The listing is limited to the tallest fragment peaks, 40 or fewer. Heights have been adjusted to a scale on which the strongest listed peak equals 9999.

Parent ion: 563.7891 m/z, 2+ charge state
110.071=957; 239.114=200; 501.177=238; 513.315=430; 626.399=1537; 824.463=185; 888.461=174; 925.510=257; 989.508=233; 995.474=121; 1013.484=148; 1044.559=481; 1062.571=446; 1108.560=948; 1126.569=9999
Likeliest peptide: HTM(+15.99)DPQLRL (99%)
PTMs: oxidation on M3
Chemical formula: C47H79N15O15S
Theoretical neutral mass: 1125.5601 Da
Protein: Fatty acid synthase (FASN, P49327)
Taxon: Homo sapiens
Neutral mass: 1125.564 Da
Fragment matches:
110.071=957 <immonium H>; 239.114=200 <b2>; 501.177=238 <b4>; 513.315=430 <unknown>; 626.399=1537 <y5>; 824.463=185 <y7-CH4SO>; 888.461=174 <y7>; 925.510=257 <y8-CH4SO>; 989.508=233 <y8>; 995.474=121 <b8>; 1013.484=148 <unknown>; 1044.559=481 <unknown>; 1062.571=446 <unknown>; 1108.560=948 <unknown>; 1126.569=9999 <precursor>

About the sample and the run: Organism of origin: Homo sapiens. Recorded for this sample: run type: fraction series; strain: SK-N-MC expressing HLA-A*02:01; material: cells; health: Ewing sarcoma; treatment: untreated; extract: HLA class I peptides (bb7.2 immunoprecipitation); fraction: 10. No digest: the peptides were measured without adding a protease. Analysis was carried out on Orbitrap Fusion.